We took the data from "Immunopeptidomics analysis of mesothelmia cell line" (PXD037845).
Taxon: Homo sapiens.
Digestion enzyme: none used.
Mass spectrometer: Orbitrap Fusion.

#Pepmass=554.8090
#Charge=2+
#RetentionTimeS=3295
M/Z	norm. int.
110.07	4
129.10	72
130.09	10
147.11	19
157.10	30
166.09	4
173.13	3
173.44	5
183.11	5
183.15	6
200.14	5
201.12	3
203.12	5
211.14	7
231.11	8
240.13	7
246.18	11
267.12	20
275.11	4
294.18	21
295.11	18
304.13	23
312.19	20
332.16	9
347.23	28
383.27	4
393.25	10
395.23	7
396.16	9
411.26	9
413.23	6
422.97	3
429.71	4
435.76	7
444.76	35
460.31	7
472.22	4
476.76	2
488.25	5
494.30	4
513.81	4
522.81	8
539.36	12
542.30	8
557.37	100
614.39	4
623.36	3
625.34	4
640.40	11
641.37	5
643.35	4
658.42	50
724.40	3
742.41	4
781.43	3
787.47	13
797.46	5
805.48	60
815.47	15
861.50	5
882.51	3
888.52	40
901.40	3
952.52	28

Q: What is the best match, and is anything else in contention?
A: GVM(+15.99)FTPLTVK (confidence 99%)

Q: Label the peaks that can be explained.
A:
ion	m/z
y1	147.11
y2	246.18
y3	347.23
y4	460.31
y5	557.37
y6	658.42
y7	805.48
y8	952.52
y8++	476.76
b2	157.10
b3	304.13
y1-NH3	130.09
y5-H2O	539.36
y6-H2O	640.40
y7-H2O	787.47
y8-CH4SO	888.52
y8-CH4SO++	444.76
b3-CH4SO	240.13
b5-CH4SO	488.25
a2	129.10
precursor-CH4SO++	522.81
internal TV-CO	173.13
internal TV-H2O	183.11
internal PL-CO	183.15
internal TV	201.12
internal PL	211.14
internal M(+15.99)F-CO	267.12
internal TPL-H2O	294.18
internal M(+15.99)F	295.11
internal TPL	312.19
internal M(+15.99)FT	396.16
internal PLTV	411.26